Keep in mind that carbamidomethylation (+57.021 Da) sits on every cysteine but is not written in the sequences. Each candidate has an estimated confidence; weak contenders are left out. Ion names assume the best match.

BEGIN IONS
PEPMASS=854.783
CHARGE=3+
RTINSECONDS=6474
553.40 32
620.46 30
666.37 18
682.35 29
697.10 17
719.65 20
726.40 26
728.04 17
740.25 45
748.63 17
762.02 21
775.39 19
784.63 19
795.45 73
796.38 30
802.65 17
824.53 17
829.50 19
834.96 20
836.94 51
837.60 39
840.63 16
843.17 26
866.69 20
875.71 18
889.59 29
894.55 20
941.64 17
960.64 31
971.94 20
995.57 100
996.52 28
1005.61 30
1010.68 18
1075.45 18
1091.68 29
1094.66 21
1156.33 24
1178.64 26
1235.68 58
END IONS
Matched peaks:
* 553.40 = y_5
* 682.35 = y_6
* 795.45 = y_7
* 894.55 = y_8
* 995.57 = y_9
* 1094.66 = y_10
* 829.50 = y_15^2
* 971.94 = y_18^2
* 620.46 = b_6
* 784.63 = b_15^2
* 834.96 = b_16^2
* 1005.61 = b_19^2
* 1091.68 = b_21^2
* 1156.33 = b_22^2
* 875.71 = b_17-H2O^2
* 796.38 = y_7 isotope
* 996.52 = y_9 isotope
Peptide call: SK(+8.01)IIGIDLGTTNSCVTVLEGDEPK(+8.01), probable, 90%
Elemental formula: C96[13C]12H184N24[15N]4O40S
Bonds covered: 10 of 23
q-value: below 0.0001
Order not shown by the fragments: S1-I6, D7-G9, T10-C14, G20-D21, P23-K24

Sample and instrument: The biological source of the sample is Staphylococcus aureus subsp. aureus str. Newman. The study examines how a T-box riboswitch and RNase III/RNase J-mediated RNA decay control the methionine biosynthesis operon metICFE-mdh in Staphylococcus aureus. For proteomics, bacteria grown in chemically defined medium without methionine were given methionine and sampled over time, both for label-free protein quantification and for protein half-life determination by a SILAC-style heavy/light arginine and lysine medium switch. Protease for the digest: trypsin. MS/MS fragmentation: CID. Expect fragment mass errors of up to 0.5 m/z.